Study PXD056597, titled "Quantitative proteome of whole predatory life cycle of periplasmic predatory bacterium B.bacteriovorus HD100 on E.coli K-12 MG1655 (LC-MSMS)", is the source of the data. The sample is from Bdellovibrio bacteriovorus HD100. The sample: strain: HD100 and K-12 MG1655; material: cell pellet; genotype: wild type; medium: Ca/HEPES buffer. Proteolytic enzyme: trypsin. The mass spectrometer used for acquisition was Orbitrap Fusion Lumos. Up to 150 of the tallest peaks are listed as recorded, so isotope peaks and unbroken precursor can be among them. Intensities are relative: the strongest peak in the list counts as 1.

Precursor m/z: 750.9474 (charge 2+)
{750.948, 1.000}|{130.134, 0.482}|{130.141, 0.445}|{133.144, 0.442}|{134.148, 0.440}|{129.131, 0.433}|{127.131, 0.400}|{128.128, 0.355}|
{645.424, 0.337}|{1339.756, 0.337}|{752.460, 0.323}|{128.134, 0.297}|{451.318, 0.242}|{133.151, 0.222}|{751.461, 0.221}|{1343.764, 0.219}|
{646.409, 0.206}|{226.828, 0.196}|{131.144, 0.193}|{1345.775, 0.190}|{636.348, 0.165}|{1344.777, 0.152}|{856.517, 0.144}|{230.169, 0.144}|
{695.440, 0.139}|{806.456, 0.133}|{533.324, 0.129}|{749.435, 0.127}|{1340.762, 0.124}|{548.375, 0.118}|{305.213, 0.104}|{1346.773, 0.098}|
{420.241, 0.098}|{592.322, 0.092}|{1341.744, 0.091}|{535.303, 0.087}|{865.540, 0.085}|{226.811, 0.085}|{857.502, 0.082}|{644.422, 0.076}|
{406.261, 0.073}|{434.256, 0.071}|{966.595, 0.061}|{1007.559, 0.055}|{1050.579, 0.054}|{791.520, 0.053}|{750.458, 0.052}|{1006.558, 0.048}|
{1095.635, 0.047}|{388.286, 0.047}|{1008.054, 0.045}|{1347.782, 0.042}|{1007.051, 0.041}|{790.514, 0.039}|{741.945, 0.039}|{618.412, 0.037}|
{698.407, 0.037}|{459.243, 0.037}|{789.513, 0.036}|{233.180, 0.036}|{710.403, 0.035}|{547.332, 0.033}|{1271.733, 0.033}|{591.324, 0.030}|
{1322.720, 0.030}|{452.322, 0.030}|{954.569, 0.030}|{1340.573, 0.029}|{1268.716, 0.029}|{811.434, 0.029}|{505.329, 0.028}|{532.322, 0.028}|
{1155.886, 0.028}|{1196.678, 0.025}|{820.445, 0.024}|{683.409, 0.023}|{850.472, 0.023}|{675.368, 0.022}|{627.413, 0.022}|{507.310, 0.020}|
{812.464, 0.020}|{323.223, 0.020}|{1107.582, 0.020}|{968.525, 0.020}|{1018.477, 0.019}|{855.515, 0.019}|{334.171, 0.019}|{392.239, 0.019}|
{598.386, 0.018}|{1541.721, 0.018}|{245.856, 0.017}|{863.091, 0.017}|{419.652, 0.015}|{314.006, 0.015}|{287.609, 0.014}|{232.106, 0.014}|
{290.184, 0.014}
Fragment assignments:
- precursor++, 750.95
- tag reporter, 130.13
- tag reporter, 130.14
- tag reporter, 133.14
- tag reporter, 134.15
- tag reporter, 129.13
- tag reporter, 127.13
- tag reporter, 128.13
- tag reporter, 128.13
- y1, 451.32
- tag reporter, 133.15
- tag reporter, 131.14
- b3, 636.35
- y3, 695.44
- b5, 806.46
- intact tag, 305.21
- b2, 535.30
- y5, 865.54
- b1, 406.26
- y6, 966.60
- b7, 1050.58
- y7, 1095.64
- precursor-H2O++, 741.95
- y1 iso1, 452.32
- a2, 507.31
- y2, 598.39
Possible sequences:
  [TMTpro]-TETLGPFK[TMTpro] (98%)
PTMs: a TMTpro tag on the N-terminus and a TMTpro tag on K8 | Explained intensity: 54% | Bond coverage: 6 of 7 | Order not shown by the fragments: L4-G5
Likely co-fragmented peptide: [TMTpro]-DLLPNPPK[TMTpro] [z=2] - b2 533.32, y2 548.38, y3 645.42, b3 646.41, y5 856.52, b5 857.50